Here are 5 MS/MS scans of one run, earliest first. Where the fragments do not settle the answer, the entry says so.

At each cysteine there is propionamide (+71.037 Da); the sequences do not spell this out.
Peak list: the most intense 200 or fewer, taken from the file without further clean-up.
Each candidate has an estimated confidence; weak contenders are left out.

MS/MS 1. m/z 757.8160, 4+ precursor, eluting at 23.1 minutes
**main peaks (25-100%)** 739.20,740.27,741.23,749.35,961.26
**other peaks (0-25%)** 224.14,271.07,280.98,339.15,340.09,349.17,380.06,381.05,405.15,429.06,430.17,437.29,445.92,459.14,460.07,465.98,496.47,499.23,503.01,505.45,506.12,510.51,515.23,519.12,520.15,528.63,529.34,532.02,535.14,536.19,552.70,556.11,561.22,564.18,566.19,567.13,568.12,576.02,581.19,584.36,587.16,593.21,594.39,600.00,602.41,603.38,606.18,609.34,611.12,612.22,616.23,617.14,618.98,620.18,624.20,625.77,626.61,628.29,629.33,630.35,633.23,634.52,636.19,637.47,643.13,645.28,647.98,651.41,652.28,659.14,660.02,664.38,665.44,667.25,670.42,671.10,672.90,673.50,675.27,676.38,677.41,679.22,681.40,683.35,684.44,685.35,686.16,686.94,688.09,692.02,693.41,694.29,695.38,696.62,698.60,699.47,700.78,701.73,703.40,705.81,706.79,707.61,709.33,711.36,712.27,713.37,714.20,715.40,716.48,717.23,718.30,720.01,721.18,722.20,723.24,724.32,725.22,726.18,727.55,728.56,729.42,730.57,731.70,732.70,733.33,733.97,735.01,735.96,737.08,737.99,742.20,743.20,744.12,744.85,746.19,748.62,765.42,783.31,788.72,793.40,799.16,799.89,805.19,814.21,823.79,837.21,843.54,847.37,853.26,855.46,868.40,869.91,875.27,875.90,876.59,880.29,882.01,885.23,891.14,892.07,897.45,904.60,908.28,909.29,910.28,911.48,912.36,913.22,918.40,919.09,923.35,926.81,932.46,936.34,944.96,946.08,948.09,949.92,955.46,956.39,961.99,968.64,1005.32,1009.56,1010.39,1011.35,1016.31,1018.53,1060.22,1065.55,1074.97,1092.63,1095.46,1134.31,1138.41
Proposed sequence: WTHDKYQGDGIVEDDEETM(ox)ENNEEK selected as M+1
Confidence: 98%
Protein match: Bcl-2-associated transcription factor 1 (Bclaf1, Q8K019)
Protein's organism: Mus musculus
Ions assigned: 405.15 y3; 633.23 y5; 749.35 y12^2+; 566.19 b9^2+; 700.78 b12^2+; 944.96 b16^2+; 1009.56 b17^2+; 799.16 b20^3+; 837.21 b21^3+; 961.26 b24^3+; 616.23 y5-NH3; 651.41 b11^2+ or b5-NH3; 617.14 y5-NH3 13C

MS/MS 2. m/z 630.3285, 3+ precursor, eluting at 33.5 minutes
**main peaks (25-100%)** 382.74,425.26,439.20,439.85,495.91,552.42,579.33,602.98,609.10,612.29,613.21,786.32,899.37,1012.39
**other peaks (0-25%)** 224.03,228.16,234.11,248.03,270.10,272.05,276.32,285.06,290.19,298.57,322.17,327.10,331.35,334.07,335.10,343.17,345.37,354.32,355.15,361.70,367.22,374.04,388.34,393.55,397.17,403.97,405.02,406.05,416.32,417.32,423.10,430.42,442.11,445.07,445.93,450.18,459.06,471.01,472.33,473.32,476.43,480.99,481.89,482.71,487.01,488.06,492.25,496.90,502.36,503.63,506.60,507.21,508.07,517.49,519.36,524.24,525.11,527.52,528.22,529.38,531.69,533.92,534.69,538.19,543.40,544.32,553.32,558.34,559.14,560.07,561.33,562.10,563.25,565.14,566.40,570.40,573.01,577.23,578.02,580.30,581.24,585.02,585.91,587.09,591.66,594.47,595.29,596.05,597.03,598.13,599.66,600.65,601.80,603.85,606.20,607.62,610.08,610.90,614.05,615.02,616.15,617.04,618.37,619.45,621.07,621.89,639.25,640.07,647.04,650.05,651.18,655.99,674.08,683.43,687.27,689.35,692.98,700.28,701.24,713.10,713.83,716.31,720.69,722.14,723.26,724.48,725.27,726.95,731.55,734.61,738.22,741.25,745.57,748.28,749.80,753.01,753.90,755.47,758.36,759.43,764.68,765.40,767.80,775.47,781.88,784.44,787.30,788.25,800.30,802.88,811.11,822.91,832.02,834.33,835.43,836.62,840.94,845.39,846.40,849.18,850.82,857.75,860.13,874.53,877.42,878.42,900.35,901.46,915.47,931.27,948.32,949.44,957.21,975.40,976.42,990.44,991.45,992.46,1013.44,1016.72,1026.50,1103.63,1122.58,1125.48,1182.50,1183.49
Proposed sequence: AVRN(deam)HQGLLLM(ox)DTTFR
Confidence: 95%
Mass error: +0.6 ppm
Ions assigned: 322.17 y2; 524.24 y4; 639.25 y5; 786.32 y6; 899.37 y7; 1012.39 y8; 724.48 y12^2+; 442.11 b4; 579.33 b5; 354.32 b6^2+; 382.74 b7^2+; 877.42 b8; 439.20 b8^2+; 495.91 b9^2+; 1103.63 b10; 552.42 b10^2+; 683.43 b12^2+; 784.44 b14^2+; 543.40 b10-H2O^2+; 525.11 y4 13C; 580.30 b5 13C; 640.07 y5 13C; 787.30 y6 13C; 900.35 y7 13C; 1013.44 y8 13C

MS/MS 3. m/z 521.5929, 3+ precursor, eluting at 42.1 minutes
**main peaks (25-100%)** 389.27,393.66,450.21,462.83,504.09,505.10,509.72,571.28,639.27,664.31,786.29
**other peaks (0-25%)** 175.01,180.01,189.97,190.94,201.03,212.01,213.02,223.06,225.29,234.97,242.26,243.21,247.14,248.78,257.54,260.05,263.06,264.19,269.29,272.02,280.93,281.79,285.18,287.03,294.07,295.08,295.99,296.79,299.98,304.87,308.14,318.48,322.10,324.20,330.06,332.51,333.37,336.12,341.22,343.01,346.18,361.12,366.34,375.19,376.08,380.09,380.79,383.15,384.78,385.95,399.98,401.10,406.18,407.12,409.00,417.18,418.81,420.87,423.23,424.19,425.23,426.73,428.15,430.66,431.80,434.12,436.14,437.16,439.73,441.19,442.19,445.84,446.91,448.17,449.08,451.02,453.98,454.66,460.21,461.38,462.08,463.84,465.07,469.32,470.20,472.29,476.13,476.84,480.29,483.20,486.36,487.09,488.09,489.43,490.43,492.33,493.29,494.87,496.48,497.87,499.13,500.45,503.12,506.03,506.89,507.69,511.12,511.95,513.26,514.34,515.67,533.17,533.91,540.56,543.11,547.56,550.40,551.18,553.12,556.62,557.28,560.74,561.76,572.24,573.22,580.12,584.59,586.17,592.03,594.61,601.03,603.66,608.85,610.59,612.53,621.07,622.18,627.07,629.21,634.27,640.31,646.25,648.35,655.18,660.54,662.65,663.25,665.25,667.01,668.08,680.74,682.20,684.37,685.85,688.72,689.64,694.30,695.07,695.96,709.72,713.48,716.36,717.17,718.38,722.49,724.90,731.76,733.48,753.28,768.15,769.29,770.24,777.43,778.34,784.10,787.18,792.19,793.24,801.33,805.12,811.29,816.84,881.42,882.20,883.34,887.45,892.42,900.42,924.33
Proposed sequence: N(deam)HQGLLLM(ox)DTTFR
Confidence: 65%
Lower-ranked matches: NHQ(deam)GLLLM(ox)DTTFR 35%
The fragments leave the site open.
Ions assigned for the first candidate: 322.10 y2; 423.23 y3; 639.27 y5; 786.29 y6; 393.66 y6^2+; 450.21 y7^2+; 506.89 y8^2+; 551.18 b5; 664.31 b6; 777.43 b7; 389.27 b7^2+; 462.83 b8^2+; 384.78 y6-H2O^2+; 515.67 p-H2O^3+; 640.31 y5 13C; 665.25 b6 13C; 778.34 b7 13C; 787.18 y6 13C

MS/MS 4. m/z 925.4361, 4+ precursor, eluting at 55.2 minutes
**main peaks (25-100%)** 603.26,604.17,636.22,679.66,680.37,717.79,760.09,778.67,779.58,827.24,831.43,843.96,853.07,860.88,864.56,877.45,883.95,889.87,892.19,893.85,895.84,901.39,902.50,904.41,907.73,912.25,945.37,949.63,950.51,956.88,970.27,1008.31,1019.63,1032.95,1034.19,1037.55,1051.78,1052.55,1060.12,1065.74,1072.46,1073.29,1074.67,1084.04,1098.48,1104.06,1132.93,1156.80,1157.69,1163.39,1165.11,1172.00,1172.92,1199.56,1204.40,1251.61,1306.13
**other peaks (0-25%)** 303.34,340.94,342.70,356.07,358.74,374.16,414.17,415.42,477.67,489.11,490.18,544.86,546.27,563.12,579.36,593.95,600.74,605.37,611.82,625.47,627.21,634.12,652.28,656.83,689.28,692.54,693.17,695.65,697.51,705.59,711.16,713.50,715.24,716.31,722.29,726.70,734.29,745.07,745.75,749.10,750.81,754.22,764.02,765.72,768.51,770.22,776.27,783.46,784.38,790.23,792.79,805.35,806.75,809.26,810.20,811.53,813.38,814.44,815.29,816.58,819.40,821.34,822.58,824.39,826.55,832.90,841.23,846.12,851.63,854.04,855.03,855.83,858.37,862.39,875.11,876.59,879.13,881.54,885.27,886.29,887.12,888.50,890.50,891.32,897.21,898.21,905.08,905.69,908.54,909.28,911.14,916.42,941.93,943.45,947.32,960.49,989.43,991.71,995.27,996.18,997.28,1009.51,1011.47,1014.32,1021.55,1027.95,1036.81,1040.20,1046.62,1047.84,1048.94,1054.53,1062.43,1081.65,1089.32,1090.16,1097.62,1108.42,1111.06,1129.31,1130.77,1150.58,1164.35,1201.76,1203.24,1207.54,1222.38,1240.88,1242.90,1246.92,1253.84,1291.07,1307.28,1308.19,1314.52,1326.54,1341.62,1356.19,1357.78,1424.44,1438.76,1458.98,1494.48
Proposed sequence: ADLMDRLQAALDNEAGGRPAM(ox)EPGN(deam)GSLDLGGDAAGR
Confidence: 70%
Ions assigned: 374.16 y4; 489.11 y5; 603.26 y7; 831.43 y9; 1357.78 y15; 853.07 y18^2+; 901.39 y19^2+; 1008.31 y21^2+; 1072.46 y23^2+; 815.29 b7; 943.45 b8; 949.63 b18^2+; 1306.13 b25^2+; 956.88 b28^3+; 1156.80 b35^3+; 546.27 y6 or b5; 1172.00 b22^2+ or y35^3+; 604.17 y7 13C

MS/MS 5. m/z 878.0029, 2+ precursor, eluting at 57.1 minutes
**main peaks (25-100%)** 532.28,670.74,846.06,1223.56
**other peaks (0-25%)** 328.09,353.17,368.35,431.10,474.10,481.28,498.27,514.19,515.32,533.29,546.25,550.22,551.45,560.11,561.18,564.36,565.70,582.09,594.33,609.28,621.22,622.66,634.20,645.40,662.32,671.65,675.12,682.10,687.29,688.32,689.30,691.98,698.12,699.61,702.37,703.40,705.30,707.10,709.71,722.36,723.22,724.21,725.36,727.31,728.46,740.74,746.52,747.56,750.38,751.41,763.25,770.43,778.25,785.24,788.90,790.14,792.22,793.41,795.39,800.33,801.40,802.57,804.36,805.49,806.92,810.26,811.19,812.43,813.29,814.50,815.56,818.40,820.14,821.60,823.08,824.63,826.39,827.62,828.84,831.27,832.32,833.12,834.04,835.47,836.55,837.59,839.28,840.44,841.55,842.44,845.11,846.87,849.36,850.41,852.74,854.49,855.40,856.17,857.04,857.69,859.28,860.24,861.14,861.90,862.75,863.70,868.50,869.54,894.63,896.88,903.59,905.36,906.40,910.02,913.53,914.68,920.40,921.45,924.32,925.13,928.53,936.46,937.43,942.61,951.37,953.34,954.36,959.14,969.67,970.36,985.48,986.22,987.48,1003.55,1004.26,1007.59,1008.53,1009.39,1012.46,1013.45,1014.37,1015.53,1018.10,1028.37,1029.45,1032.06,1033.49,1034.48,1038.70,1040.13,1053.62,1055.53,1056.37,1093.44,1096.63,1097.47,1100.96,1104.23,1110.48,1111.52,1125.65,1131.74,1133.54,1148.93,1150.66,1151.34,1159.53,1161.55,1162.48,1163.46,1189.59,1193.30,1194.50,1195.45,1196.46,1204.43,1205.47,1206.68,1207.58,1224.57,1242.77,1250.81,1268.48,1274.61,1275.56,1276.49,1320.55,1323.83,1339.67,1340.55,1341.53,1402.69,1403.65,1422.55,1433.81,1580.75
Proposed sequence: LPAAQLQIAM(ox)GIPLFR
Confidence: 99%
Mass error: -0.0 ppm
Protein match: Acetyl-CoA carboxylase 1 (Acaca, Q5SWU9)
Protein's organism: Mus musculus
Cleavage: one end was not made by the enzyme
Ions assigned: 532.28 y4; 645.40 y5; 702.37 y6; 849.36 y7; 920.40 y8; 1033.49 y9; 1161.55 y10; 1274.61 y11; 1402.69 y12; 353.17 b4; 481.28 b5; 594.33 b6; 722.36 b7; 835.47 b8; 906.40 b9; 1110.48 b11; 1223.56 b12; 1320.55 b13; 1433.81 b14; 1580.75 b15; 705.30 b7-NH3; 818.40 b8-NH3; 1093.44 b11-NH3; 533.29 y4 13C; 703.40 y6 13C; 723.22 b7 13C; 836.55 b8 13C; 850.41 y7 13C; 921.45 y8 13C; 1034.48 y9 13C; 1111.52 b11 13C; 1162.48 y10 13C; 1224.57 b12 13C; 1275.56 y11 13C; 1403.65 y12 13C

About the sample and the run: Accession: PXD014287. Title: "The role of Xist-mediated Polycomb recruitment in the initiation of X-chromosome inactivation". The sample originates from Mus musculus. The study asks how Xist RNA repeat regions recruit Polycomb complexes during the start of X-chromosome loss of activity, using Xist-inducible mutants in male mouse embryonic stem cells. ChIRP-MS captured the proteins bound to full-length Xist and to Xist lacking the B and C repeats after doxycycline induction at day 3 of differentiation, with uninduced full-length cells as the negative control. Only one run, the ΔB+C induced sample, is deposited here. Peptides were produced with trypsin as the protease. The measurements were made on LTQ Orbitrap Velos. Low-resolution MS/MS; allow 0.5 m/z on fragment masses.